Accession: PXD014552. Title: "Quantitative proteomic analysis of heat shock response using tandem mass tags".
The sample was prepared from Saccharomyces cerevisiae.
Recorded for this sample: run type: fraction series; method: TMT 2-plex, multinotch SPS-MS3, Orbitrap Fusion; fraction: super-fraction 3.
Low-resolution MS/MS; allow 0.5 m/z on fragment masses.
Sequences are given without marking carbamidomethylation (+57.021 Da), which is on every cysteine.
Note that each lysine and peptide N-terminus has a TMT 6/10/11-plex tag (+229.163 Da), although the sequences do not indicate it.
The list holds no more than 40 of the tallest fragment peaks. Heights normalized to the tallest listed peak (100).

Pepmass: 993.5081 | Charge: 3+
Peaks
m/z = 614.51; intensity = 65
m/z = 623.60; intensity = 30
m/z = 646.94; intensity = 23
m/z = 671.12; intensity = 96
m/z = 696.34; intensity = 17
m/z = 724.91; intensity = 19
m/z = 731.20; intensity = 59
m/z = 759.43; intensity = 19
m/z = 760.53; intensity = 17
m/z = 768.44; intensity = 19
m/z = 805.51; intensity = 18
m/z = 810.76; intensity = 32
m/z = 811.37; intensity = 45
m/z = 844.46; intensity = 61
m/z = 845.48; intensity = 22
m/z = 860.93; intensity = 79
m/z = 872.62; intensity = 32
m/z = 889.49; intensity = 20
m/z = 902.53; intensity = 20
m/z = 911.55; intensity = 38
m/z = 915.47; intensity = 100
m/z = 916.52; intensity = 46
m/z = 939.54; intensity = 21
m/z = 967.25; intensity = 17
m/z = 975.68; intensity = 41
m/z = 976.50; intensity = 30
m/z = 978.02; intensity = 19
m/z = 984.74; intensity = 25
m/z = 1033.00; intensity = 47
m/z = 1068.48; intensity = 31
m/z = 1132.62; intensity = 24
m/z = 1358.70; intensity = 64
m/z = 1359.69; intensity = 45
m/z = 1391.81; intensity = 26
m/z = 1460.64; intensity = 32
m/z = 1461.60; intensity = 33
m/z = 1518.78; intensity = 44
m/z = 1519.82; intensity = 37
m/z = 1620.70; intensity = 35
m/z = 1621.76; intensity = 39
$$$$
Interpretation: not identified